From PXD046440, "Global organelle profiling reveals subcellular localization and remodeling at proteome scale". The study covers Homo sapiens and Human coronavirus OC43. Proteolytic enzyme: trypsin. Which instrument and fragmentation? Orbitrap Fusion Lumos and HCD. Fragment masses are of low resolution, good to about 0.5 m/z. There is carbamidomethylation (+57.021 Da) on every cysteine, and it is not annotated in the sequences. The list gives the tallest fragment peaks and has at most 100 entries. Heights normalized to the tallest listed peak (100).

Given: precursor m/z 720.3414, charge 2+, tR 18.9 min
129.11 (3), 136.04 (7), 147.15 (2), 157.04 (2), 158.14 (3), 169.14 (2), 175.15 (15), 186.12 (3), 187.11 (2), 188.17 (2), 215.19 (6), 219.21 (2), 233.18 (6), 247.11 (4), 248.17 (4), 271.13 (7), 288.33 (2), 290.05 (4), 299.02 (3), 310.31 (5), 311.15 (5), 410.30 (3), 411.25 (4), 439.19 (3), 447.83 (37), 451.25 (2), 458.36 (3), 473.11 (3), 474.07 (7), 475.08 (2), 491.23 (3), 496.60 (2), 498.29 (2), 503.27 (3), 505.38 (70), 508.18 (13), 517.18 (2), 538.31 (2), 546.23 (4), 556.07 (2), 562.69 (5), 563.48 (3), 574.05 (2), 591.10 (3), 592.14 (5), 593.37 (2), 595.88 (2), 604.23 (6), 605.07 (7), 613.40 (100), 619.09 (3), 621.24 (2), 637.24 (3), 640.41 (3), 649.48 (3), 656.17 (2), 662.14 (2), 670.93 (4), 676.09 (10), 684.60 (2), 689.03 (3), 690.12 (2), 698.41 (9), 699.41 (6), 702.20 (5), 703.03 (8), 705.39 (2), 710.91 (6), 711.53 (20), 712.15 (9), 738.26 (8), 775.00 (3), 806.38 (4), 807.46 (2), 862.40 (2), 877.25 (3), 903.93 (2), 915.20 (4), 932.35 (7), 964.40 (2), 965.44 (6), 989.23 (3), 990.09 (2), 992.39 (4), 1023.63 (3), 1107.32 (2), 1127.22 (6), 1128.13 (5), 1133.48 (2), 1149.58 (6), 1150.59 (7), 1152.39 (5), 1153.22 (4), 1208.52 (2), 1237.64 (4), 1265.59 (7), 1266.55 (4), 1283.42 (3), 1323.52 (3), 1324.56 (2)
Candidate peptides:
1. VDTDDRTEGYLR (secure)
PTMs: none; Explained intensity: 56%; Cleavages seen: 9 of 11; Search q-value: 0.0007; Protein's organism: Homo sapiens; Neutral mass: 1438.668 Da
Explained peaks: 136.04 (immonium Y) | 158.14 (y1-NH3) | 175.15 (y1) | 215.19 (b2) | 271.13 (y2-NH3) | 447.83 (y7^2) | 451.25 (y3) | 491.23 (y4-NH3) | 505.38 (y8^2) | 508.18 (y4) | 546.23 (b5) | 613.40 (y10^2) | 637.24 (y5) | 702.20 (b6) | 711.53 (prec-H2O^2) | 712.15 (prec-NH3^2) | 738.26 (y6) | 932.35 (b8) | 1152.39 (b10) | 1153.22 (b10 13C) | 1208.52 (y10-NH3) | 1265.59 (b11) | 1266.55 (b11 13C)